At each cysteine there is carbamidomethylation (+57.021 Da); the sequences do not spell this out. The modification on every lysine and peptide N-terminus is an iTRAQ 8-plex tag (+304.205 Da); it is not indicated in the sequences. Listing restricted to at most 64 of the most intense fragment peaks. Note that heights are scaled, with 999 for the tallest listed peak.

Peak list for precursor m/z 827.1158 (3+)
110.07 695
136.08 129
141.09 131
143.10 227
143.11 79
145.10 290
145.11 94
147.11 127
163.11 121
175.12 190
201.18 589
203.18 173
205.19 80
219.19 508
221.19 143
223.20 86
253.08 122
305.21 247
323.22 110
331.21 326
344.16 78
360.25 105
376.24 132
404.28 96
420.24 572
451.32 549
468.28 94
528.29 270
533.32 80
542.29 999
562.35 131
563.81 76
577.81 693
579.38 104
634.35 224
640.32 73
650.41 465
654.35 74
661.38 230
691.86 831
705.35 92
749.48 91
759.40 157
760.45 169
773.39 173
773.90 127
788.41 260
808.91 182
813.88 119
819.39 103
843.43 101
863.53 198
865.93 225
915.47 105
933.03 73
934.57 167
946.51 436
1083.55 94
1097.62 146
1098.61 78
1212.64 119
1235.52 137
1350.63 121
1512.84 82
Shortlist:
  DIQVGEHAIDYANVAQK (0.99)
Modifications: only the fixed ones; Theoretical neutral mass: 2478.3328 Da; Matched intensity: 54%; Protein: Transmembrane emp24 domain-containing protein 9 (C7M84_022213, A0A423U7E5); Species: Penaeus vannamei
Ions assigned:
110.07,imm. H
136.08,imm. Y
420.24,b1
451.32,y1
533.32,b2
542.29,b7++
562.35,y2-NH3
577.81,b8++
579.38,y2
634.35,b9++
650.41,y3
661.38,b3
691.86,b10++
749.48,y4
760.45,b4
808.91,b12++
863.53,y5
865.93,b13++
915.47,b14++
934.57,y6
946.51,b6
1097.62,y7
1212.64,y8

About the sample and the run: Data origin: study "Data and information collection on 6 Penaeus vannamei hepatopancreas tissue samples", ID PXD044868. Species sampled: Penaeus vannamei. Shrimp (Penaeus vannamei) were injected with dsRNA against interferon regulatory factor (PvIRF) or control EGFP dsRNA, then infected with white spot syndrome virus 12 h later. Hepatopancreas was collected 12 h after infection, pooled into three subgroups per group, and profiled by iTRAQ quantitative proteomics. The sample: material: hepatopancreas; treatment: white spot syndrome virus infection; time: 12 h post infection. The proteins had been digested by trypsin. Mass spectrometer: Q Exactive HF.